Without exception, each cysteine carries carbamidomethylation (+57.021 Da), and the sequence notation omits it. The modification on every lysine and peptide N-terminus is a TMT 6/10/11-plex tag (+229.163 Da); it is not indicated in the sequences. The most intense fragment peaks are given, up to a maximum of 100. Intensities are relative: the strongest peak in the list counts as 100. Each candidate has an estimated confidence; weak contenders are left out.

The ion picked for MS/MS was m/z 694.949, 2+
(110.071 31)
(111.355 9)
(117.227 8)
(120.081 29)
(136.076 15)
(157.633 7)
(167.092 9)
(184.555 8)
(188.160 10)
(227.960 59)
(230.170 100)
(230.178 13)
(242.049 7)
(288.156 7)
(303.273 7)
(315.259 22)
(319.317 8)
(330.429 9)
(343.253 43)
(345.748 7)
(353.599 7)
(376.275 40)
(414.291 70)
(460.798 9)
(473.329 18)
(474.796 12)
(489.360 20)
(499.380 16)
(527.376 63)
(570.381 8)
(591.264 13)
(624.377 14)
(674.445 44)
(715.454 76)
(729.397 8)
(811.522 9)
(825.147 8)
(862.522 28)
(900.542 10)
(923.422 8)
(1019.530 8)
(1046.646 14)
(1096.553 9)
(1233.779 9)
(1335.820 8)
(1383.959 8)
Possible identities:
- LALFPEIK	secure
Modifications: only the fixed ones
Calculated monoisotopic mass: 1387.8845 Da
Protein's organism: Drosophila melanogaster
Precursor neutral mass: 1387.883 Da
Annotated peaks: {"376.275": "y1", "489.360": "y2", "715.454": "y4", "862.522": "y5", "1046.646": "y7", "343.253": "b1", "414.291": "b2", "527.376": "b3", "674.445": "b4", "900.542": "b6", "315.259": "a1", "499.380": "a3", "120.081": "Imm-F", "230.170": "intact tag"}

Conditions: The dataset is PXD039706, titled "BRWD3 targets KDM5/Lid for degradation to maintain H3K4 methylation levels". Origin (species): Drosophila melanogaster. The sample: material: embryos; time: 18-24 h after egg laying; extract: anti-HA immunoprecipitation; mixed conditions: BRWD3-HA IP and Oregon-R control IP, 3 replicates each. Digestion protease: trypsin. Fragmentation: HCD; instrument: Orbitrap Fusion.